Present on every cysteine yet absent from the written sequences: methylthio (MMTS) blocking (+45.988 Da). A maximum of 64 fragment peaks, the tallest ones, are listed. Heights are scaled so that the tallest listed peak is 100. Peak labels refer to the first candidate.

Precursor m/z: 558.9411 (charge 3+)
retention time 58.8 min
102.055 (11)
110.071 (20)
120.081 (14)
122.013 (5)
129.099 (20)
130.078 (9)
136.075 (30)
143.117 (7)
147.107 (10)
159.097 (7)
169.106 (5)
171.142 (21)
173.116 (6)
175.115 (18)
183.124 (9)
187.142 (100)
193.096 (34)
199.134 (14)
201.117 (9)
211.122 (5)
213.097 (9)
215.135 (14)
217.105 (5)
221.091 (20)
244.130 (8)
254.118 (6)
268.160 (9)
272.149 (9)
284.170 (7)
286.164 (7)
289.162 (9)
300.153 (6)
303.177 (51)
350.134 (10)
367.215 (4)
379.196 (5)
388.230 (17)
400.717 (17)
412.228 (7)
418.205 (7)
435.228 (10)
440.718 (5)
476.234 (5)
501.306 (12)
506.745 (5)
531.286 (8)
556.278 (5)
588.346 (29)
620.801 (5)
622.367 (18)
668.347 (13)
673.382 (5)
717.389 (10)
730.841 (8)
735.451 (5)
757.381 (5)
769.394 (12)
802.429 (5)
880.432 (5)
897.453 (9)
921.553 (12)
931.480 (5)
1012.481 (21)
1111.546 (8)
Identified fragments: 303.177 (y2), 418.205 (y3), 531.286 (y4), 668.347 (y5), 769.394 (y6), 897.453 (y7), 1012.481 (y8), 506.745 (y8++), 1111.546 (y9), 556.278 (y9++), 620.801 (y10++), 730.841 (y12++), 435.228 (b4), 880.432 (y7-NH3), 440.718 (y7-NH3++), 187.142 (a2), 193.096 (int(GY-CO)), 221.091 (int(GY)), 350.134 (int(GYE)), 102.055 (imm E), 110.071 (imm H), 136.075 (imm Y)
Best hit: TLGYEVDQTHIDQR
ID confidence: 99%
Mods: none
Bond coverage: 10 of 13
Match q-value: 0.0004
Measured neutral mass: 1673.801 Da

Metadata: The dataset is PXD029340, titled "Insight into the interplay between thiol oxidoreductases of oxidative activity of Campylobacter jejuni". The specimen is from Campylobacter jejuni subsp. jejuni 81116. The proteins underwent trypsin digestion. Instrument: Q Exactive.